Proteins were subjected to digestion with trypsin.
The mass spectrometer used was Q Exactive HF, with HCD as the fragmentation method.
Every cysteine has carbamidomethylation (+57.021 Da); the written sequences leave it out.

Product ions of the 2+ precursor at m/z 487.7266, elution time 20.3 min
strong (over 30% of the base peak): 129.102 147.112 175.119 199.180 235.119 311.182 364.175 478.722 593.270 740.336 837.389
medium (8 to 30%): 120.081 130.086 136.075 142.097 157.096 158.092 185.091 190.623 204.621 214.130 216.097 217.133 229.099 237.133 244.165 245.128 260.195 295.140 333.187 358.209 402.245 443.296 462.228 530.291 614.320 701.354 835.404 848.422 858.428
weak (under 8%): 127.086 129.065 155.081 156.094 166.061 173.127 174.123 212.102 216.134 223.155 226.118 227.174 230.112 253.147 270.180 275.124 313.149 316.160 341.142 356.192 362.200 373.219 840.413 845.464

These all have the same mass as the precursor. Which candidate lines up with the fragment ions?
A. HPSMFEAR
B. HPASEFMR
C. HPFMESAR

Option C: HPFMESAR.

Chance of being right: 0.99
Fragment ions:
120.081 → imm F
158.092 → y1-NH3
175.119 → y1
235.119 → b2
316.160 → y3-NH3
333.187 → y3
364.175 → b3-H2O
462.228 → y4
478.722 → precursor-H2O++
593.270 → y5
740.336 → y6
837.389 → y7